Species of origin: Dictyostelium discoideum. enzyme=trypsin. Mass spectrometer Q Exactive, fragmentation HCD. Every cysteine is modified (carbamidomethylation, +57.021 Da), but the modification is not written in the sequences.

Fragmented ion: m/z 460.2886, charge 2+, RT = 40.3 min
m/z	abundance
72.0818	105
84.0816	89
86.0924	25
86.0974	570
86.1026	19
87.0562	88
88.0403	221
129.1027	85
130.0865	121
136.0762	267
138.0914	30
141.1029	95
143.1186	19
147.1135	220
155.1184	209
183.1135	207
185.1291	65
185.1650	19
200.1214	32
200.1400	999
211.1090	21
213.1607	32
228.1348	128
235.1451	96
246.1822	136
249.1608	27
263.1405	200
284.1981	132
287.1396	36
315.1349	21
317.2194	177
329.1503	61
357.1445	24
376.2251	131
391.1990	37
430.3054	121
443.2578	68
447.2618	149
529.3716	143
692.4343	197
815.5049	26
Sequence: NLYVIAVK
Assignment confidence: confident, 99%
Monoisotopic mass: 918.5539 Da
Cleavages seen: 6 of 7
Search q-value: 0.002
Taxon: Dictyostelium discoideum
Peak identities: 147.1135 y1, 246.1822 y2, 317.2194 y3, 430.3054 y4, 529.3716 y5, 692.4343 y6, 228.1348 b2, 391.1990 b3, 129.1027 y1-H2O, 130.0865 y1-NH3, 211.1090 b2-NH3, 87.0562 a1, 200.1400 a2, 185.1291 internal IA, 185.1650 internal VI-CO, 213.1607 internal VI, 235.1451 internal YV-CO, 263.1405 internal YV, 284.1981 internal VIA, 376.2251 internal LYV, 447.2618 internal YVIA, 72.0818 immonium V, 84.0816 immonium K-NH3, 86.0974 immonium L/I, 136.0762 immonium Y